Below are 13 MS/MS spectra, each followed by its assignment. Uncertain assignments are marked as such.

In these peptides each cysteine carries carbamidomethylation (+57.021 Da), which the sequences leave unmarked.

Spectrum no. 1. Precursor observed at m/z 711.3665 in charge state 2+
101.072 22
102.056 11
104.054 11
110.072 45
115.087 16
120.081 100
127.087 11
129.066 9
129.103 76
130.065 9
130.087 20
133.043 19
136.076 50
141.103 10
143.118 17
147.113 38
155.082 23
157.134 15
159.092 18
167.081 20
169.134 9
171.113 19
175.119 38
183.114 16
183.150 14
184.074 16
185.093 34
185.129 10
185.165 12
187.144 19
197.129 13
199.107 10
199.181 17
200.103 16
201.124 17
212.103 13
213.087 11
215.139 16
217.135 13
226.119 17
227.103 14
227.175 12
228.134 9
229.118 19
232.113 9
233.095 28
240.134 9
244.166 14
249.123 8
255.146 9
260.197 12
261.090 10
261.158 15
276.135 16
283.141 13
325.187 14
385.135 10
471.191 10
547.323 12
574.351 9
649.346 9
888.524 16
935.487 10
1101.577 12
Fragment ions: y1-H2O+ 129.103 | y1+ 147.113 | a2+ 233.095 | Imm-Q 101.072 | y1-NH3+ 130.087 | y2+ 260.197 | Imm-M 104.054 | a1+ 102.056 | b4-H2O+ 471.191 | b2+ 261.090 | y5+ 574.351
ID: EMLDMVQNTVLK at M+1 (uncertain, 60%)

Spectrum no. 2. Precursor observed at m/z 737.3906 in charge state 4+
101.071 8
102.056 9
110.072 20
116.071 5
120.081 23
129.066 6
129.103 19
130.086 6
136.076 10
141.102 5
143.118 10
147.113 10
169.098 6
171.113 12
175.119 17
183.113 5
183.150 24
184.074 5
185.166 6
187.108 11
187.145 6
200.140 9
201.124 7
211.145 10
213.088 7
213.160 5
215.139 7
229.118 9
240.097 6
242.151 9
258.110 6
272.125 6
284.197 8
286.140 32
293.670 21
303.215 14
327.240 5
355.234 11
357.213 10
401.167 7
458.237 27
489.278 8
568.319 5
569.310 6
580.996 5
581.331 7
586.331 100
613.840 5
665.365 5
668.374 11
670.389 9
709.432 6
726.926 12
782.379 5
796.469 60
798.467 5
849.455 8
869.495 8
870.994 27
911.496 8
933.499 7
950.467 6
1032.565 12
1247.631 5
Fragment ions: y5+ 586.331 | y7+ 796.469 | b3+ 286.140 | int. PL-CO 183.150 | y5++ 293.670 | Imm-H 110.072 | y1-H2O+ 129.103 | y2+ 303.215 | b2+ 171.113 | y1+ 147.113 | int. PL 211.145 | a2+ 143.118 | int. VE 229.118 | Imm-E 102.056 | y8+ 911.496 | y4+ 489.278 | Imm-Q 101.071 | int. VE-CO 201.124 | int. DP 213.088 | int. GDVE 401.167 | int. TL 215.139 | int. EQ-H2O 240.097 | int. TL-CO 187.145 | y1-NH3+ 130.086 | int. EQ 258.110 | int. PA 169.098 | y5-NH3+ 569.310 | int. GDV 272.125 | int. LV-CO 185.166 | y5-H2O+ 568.319 | int. LV 213.160 | int. PA-CO 141.102
ID: IGDVEQEAEEHKLVLETLDPLPADRK at M+2 (probable, 90%)

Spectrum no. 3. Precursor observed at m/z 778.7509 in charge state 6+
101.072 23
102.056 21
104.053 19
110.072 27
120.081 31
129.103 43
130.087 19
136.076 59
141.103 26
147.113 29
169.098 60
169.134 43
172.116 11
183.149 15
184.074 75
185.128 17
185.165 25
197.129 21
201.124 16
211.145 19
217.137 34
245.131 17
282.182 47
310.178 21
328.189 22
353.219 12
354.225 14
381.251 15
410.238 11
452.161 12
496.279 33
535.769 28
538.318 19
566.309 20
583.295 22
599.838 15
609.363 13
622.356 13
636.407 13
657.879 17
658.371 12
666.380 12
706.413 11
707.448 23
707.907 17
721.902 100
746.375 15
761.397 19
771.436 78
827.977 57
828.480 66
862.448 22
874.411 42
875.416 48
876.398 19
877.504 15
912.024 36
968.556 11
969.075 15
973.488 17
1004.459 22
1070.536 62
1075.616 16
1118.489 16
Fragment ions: b13++ 721.902 | b14++ 771.436 | b15++ isotope 828.480 | y8+ 1070.536 | int. PA 169.098 | Imm-Y 136.076 | b15++ 827.977 | y6+ isotope 875.416 | int. PLA 282.182 | int. VP-CO 169.134 | y1-H2O+ 129.103 | y6+ 874.411 | b17++ 912.024 | a2+ 217.137 | int. PALVD 496.279 | y1+ 147.113 | y8++ 535.769 | Imm-H 110.072 | int. PA-CO 141.103 | Imm-Q 101.072 | y4+ 583.295 | int. LVD 328.189 | int. VP 197.129 | Imm-E 102.056 | y2+ 310.178 | b5+ 566.309 | Imm-M 104.053 | y1-NH3+ 130.087 | int. PL 211.145 | a5+ 538.318 | b2+ 245.131 | y7+ 973.488 | int. LA 185.128 | b12++ 657.879 | b20++ 1075.616 | int. PL-CO 183.149 | int. PLKEDY 746.375 | int. VPLA 381.251 | b11++ 622.356 | int. PALVDL 609.363 | int. YQC 452.161 | b18++ 968.556 | int. PLAQ 410.238
ID: MILAHPDRVPLAQVLPALVDLLPLKEDYEENTPVYQCIYK at M+3 (favoured, 80%); or MILAHPDRVPLAQVLPALVDLLPLKEDYEEN(+0.98)TPVYQCIYK at M+2 (outside chance, 10%)
A deamidated peptide is hard to tell from a heavier isotope of the unmodified one.

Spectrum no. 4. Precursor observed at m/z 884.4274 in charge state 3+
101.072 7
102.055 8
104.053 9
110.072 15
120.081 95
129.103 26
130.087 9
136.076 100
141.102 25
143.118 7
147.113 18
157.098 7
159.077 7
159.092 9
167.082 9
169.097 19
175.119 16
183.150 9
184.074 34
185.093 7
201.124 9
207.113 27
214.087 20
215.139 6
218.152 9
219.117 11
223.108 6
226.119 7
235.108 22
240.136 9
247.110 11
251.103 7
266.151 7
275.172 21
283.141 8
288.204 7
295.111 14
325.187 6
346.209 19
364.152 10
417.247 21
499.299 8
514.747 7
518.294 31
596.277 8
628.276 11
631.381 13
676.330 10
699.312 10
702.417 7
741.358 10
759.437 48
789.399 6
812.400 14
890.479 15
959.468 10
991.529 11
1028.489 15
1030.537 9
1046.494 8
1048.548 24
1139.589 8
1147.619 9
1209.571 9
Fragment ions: Imm-Y 136.076 | Imm-F 120.081 | y9+ 759.437 | y6+ 518.294 | int. FS-CO 207.113 | y1-H2O+ 129.103 | a2+ 141.102 | y12+ 1048.548 | int. FS 235.108 | y5+ 417.247 | y3+ 275.172 | b2+ 169.097 | y4+ 346.209 | y1+ 147.113 | b10-H2O+ 1028.489 | y10+ 890.479 | int. FM(+15.99) 295.111 | b8+ 812.400 | y7+ 631.381 | int. M(+15.99)V-CO 219.117 | int. PPSTNM 628.276 | int. M(+15.99)V 247.110 | y11+ 991.529 | b9+ 959.468 | b7+ 699.312 | Imm-M 104.053 | b11+ 1209.571 | y2-NH3+ 201.124 | y12-H2O+ 1030.537 | y13+ 1147.619 | y1-NH3+ 130.087 | y2+ 218.152 | int. PS-H2O 167.082 | b10+ 1046.494 | b3+ 266.151 | int. SY 251.103 | int. PS 185.093 | int. VG 157.098 | int. GT 159.077 | y8+ 702.417 | int. SY-CO 223.108 | int. IT 215.139
ID: APPSTNMLFSYFM(+15.99)VGTMGAITAAGAK at M+1 (secure, 99%)

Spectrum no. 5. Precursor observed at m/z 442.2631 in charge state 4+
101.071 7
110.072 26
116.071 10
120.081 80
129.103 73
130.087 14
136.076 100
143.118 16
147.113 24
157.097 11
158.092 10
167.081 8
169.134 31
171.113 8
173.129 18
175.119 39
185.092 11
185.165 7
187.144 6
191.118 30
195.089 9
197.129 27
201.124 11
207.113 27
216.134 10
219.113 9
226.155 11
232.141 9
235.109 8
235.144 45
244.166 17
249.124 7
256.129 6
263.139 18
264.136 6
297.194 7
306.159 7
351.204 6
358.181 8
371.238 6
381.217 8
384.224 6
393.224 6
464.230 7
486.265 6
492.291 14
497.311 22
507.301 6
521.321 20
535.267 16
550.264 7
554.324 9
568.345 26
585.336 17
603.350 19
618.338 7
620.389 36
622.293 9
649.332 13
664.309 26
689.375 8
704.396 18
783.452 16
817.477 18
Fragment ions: y1-H2O+ 129.103 | b6+ 568.345 | y1+ 147.113 | b5+ 497.311 | y6+ 603.350 | y7+ 704.396 | y8+ 817.477 | y6-H2O+ 585.336 | y2+ 244.166 | y1-NH3+ 130.087 | b2+ 226.155 | b3+ 297.194 | y10++ 507.301 | b4+ 384.224
ID: KPASLAPSPVITGSSKPK at M+1 (secure, 99%)

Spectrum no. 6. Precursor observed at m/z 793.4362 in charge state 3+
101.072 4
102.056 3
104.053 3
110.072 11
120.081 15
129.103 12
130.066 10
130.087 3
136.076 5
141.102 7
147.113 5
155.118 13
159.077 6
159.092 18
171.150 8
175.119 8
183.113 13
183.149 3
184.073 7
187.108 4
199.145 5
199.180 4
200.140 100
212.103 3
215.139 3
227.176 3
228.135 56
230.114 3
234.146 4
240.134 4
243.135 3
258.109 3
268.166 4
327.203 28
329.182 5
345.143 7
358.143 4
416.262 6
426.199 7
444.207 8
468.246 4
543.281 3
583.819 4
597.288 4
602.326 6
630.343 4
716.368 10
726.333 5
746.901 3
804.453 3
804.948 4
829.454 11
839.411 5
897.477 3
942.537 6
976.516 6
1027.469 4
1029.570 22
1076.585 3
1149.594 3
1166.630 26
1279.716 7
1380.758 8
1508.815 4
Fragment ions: a2+ 200.140 | b2+ 228.135 | b3+ 327.203 | y10+ 1166.630 | y9+ 1029.570 | Imm-H 110.072 | y7+ 829.454 | y6+ 716.368 | y12+ 1380.758 | y1+ 175.119 | int. VV-CO 171.150 | int. DVQT 444.207 | int. SAAD 345.143 | y11+ 1279.716 | y8+ 942.537 | y5+ 602.326 | y18++ 976.516 | int. SA 159.077 | y3+ 416.262 | int. VQT 329.182 | int. VV 199.145 | int. VS 187.108 | y10++ 583.819 | Imm-Q 101.072 | y13+ 1508.815 | int. LL-CO 199.180 | y14++ isotope 804.948 | int. QT 230.114 | Imm-E 102.056 | int. TL 215.139 | y14++ 804.453 | int. AAD 258.109 | int. LL 227.176 | y16++ 897.477 | y10-NH3+ 1149.594 | int. QT-H2O 212.103 | int. EL 243.135
ID: NIVVSAADVQTLHSLLNGELQR at M+1 (secure, 99%)

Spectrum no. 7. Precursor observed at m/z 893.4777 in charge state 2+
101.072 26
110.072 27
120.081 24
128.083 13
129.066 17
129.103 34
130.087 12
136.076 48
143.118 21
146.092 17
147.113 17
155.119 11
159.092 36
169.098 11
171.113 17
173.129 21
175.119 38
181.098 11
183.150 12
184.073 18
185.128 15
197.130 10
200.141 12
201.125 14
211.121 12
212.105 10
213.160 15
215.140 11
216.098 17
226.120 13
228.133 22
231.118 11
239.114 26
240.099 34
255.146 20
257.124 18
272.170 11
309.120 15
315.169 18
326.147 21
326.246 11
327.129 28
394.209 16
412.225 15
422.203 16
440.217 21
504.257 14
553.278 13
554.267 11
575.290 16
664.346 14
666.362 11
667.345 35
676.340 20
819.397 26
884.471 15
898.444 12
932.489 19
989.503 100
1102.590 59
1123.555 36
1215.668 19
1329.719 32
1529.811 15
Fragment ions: y9+ 989.503 | y10+ 1102.590 | y1+ 175.119 | b6-NH3+ 667.345 | b2-NH3+ 240.099 | y12+ 1329.719 | b3-NH3+ 327.129 | y7+ 819.397 | a1+ 101.072 | b2-H2O+ 239.114 | int. IN 228.133 | b3-H2O+ 326.147 | int. LG-CO 143.118 | b4-NH3+ 440.217 | int. SI-CO 173.129 | y6+ 676.340 | y11+ 1215.668 | y8+ 932.489 | int. SIN 315.169 | b2+ 257.124 | int. LG 171.113 | int. QS 216.098 | y5+ 575.290 | y14+ 1529.811 | precursor-H2O++ 884.471 | int. SI 201.125 | y4+ 504.257 | b5-H2O+ 553.278 | int. IN-CO 200.141 | b6-H2O+ 666.362 | b5-NH3+ 554.267
ID: QQSINLLGLE(+14.02)TATNNR (probable, 90%)

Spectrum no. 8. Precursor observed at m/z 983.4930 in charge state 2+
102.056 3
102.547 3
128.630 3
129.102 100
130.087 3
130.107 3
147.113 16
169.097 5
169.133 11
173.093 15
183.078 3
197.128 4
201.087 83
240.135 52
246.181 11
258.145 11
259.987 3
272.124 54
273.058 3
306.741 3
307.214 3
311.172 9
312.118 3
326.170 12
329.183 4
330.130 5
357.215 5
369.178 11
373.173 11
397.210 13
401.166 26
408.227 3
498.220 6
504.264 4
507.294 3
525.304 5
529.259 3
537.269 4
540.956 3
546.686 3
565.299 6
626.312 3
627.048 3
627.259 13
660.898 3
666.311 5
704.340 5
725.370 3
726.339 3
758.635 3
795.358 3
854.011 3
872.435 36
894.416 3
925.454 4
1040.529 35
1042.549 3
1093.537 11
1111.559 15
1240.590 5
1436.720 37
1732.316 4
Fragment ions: y1-H2O+ 129.102 | b2+ 201.087 | b3+ 272.124 | int. APA 240.135 | y14+ 1436.720 | y8+ 872.435 | y10+ 1040.529 | b4+ 401.166 | y1+ 147.113 | a2+ 173.093 | y11+ 1111.559 | int. PAAEEE 627.259 | int. PVEA 397.210 | int. PVE 326.170 | int. PV-CO 169.133 | int. EAPA 369.178 | int. EK 258.145 | y2+ 246.181 | b11+ 1093.537 | a4+ 373.173 | int. APAA 311.172 | int. PVEAPA 565.299 | int. PAAEE 498.220 | y12+ 1240.590 | int. AP 169.097 | int. EAE 330.130 | y3-H2O+ 357.215 | y6+ 704.340 | y4+ 504.264 | int. AEK 329.183 | b9+ 925.454 | int. PV 197.128 | y1-H2O+ isotope 130.107 | Imm-E 102.056 | b7+ 725.370 | b5+ 529.259 | b6+ 626.312 | y1-NH3+ 130.087 | int. EAE-H2O 312.118 | b2-H2O+ 183.078
ID: AEAEKPVEAPAPAAEEEVK at M+1 (secure, 99%)

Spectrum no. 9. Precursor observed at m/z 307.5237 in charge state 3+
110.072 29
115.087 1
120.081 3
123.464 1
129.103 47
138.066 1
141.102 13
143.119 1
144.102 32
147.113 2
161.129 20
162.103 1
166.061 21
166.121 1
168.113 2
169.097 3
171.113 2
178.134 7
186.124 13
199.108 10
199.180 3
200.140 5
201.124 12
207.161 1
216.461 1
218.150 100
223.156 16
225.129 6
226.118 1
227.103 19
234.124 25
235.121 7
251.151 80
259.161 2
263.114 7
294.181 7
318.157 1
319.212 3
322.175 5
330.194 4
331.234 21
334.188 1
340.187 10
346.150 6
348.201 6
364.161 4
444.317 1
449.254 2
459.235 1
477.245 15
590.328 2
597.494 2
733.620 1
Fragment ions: no ion series assigned
ID: unassigned

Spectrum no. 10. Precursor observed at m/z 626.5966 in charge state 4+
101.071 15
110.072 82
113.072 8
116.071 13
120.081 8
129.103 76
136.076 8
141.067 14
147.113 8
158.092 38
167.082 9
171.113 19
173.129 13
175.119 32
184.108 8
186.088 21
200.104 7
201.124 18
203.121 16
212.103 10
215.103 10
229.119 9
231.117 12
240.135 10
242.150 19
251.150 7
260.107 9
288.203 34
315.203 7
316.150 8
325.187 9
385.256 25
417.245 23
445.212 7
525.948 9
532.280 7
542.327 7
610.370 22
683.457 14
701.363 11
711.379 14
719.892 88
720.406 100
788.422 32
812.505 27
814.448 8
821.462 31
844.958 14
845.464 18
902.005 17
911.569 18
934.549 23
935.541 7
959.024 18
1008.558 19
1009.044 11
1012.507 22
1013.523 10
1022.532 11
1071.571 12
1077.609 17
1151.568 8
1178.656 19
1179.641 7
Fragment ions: y12++ 719.892 | Imm-H 110.072 | y1-NH3+ 158.092 | y2+ 288.203 | y1+ 175.119 | y13++ 788.422 | y3+ 417.245 | b3-NH3++ 186.088 | y17++ 1008.558 | y16++ 959.024 | y14++ isotope 845.464 | Imm-Q 101.071 | y14++ 844.958 | y12-NH3++ 711.379 | y9+ 1071.571 | b6+ 701.363 | b2-NH3+ 240.135 | int. PNI 325.187 | y13+++ 525.948 | b7+ 814.448 | b2-H2O++ 120.081 | int. MVVD 445.212 | y4+ 532.280
ID: KQMVVDILHPNRPNISKDELR at M+1 (secure, 99%)

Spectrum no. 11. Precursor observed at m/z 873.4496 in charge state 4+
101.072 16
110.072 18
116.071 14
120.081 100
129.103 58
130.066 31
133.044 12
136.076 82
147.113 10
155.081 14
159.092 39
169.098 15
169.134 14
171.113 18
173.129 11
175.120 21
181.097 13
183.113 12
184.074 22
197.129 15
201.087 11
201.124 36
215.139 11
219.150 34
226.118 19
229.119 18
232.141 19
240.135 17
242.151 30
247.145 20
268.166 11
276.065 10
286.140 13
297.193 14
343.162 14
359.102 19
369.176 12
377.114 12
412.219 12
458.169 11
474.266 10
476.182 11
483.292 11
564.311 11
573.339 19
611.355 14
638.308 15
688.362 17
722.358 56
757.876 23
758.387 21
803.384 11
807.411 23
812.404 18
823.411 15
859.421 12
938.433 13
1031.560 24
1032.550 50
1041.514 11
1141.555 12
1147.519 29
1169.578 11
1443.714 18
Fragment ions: Imm-F 120.081 | y13++ 722.358 | b2+ 242.151 | y10+ 1147.519 | y15++ 807.411 | y14++ 757.876 | y1+ 175.120 | y5+ 573.339 | int. CDT-H2O 359.102 | y2+ 232.141 | y31++++ 812.404 | y13+ 1443.714 | int. APA 240.135 | y6+ 688.362 | Imm-Q 101.072 | y11++ 638.308 | b6+ 611.355 | int. PAK 297.193 | int. IDG 286.140 | y3++ 181.097 | Imm-C(cam) 133.044 | int. PAKD 412.219 | int. CDT 377.114 | y7+ 803.384 | int. VCDT 476.182 | b12-H2O+ 1169.578 | int. VAP 268.166 | b5+ 483.292 | y4+ 474.266
ID: IQLGAQIDGFGSIVCDTVVAPAKDQTDDVIEGR at M+3 (probable, 90%)

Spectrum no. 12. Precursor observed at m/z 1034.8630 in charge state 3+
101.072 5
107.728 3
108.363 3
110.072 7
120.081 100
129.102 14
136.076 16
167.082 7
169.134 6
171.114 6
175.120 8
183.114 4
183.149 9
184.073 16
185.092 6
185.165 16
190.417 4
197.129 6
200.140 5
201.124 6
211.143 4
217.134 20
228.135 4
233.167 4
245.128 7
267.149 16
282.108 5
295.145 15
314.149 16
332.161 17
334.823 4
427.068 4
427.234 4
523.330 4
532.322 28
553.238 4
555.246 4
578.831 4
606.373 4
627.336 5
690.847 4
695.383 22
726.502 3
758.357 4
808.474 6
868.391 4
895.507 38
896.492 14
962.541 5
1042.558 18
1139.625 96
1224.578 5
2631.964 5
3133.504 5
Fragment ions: Imm-F 120.081 | y9+ 1139.625 | y7+ 895.507 | y4+ 532.322 | y5+ 695.383 | int. PF-CO 217.134 | y8+ 1042.558 | int. PSF 332.161 | a2+ 267.149 | int. PSF-H2O 314.149 | Imm-Y 136.076 | b2+ 295.145 | int. LP-CO 183.149 | y1+ 175.120 | int. PS-H2O 167.082 | Imm-H 110.072 | int. PF 245.128 | int. GL 171.114 | y6+ 808.474 | int. LS 201.124 | int. PS 185.092 | int. LP 211.143 | int. LS-H2O 183.114 | b5+ 553.238
ID: FFSNGLDLTHALSDPSFLPFSLYPLFR at M+1 (probable, 85%); or FFSN(+0.98)GLDLTHALSDPSFLPFSLYPLFR (outside chance, 5%)
A deamidated peptide is hard to tell from a heavier isotope of the unmodified one.

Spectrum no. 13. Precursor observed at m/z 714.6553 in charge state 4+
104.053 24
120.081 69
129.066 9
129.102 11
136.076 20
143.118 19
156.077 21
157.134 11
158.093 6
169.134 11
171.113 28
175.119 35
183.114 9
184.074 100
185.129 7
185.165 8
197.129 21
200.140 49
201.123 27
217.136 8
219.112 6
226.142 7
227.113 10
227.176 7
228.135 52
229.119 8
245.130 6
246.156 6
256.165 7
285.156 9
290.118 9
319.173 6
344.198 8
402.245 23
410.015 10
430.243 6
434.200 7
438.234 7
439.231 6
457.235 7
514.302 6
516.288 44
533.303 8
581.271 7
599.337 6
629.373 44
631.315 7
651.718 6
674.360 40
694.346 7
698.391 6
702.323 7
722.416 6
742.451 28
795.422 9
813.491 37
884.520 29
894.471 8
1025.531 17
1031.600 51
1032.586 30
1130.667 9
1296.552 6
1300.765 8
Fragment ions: Imm-F 120.081 | b2+ 228.135 | y10+ 1031.600 | a2+ 200.140 | y6+ 629.373 | y5+ 516.288 | y8+ 813.491 | y1+ 175.119 | y7+ 742.451 | int. LG 171.113 | Imm-M 104.053 | y4+ 402.245 | int. LG-CO 143.118 | int. AI-CO 157.134 | y11+ 1130.667 | b3+ 285.156 | int. GA 129.066 | y13+ 1300.765 | b8+ 702.323 | int. LL 227.176 | int. AI 185.129 | int. AAI 256.165 | y1-NH3+ 158.093 | y2+ 246.156 | int. FA 219.112
ID: NLGMGSAAIGLTGAGIGIGLVFAALLNGVAR at M+1 (probable, 90%)

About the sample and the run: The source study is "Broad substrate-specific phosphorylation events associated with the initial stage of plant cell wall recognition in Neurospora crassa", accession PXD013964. Source species: Neurospora crassa. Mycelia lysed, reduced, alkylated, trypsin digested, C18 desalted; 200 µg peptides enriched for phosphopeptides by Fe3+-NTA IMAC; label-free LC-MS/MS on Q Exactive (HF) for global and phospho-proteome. Conditions of this sample: strain: FGSC 2489; genotype: wild type; medium: Vogel's salts, pre-grown on 2% sucrose; treatment: D-galacturonic acid + L-rhamnose; dose: 1 mM each; time: 2 minute. The digestion used trypsin.